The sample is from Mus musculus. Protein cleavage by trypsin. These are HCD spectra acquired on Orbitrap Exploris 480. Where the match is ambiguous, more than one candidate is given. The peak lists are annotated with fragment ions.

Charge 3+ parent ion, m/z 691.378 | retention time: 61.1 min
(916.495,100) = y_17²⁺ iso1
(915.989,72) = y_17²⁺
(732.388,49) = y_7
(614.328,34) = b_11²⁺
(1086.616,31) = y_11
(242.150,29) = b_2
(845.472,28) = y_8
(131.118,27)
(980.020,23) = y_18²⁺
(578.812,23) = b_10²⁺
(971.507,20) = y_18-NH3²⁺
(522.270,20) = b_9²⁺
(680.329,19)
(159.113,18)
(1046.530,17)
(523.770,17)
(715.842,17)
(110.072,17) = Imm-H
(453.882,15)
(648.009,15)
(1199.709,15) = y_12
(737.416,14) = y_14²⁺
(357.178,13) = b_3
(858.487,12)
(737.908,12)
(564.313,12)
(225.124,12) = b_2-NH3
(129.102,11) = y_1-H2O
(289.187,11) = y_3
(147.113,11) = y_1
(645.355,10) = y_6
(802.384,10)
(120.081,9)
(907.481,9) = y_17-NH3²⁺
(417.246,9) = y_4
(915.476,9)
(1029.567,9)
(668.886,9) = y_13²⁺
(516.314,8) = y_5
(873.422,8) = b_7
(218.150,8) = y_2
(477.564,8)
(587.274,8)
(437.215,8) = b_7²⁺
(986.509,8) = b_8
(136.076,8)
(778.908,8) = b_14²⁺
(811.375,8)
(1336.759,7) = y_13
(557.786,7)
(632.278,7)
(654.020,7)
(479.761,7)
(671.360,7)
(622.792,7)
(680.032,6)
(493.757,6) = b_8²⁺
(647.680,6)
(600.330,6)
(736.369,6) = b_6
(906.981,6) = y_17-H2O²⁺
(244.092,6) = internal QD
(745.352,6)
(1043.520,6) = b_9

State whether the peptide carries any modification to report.
No, none to report.

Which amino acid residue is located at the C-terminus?
Lysine, i.e. K.

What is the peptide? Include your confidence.
1. IQDLEHHLGLALSEVQAAK (confidence 0.99)

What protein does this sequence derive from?
Rab GTPase-activating protein 1 (Rabgap1, A2AWA9), residues 1023 to 1041.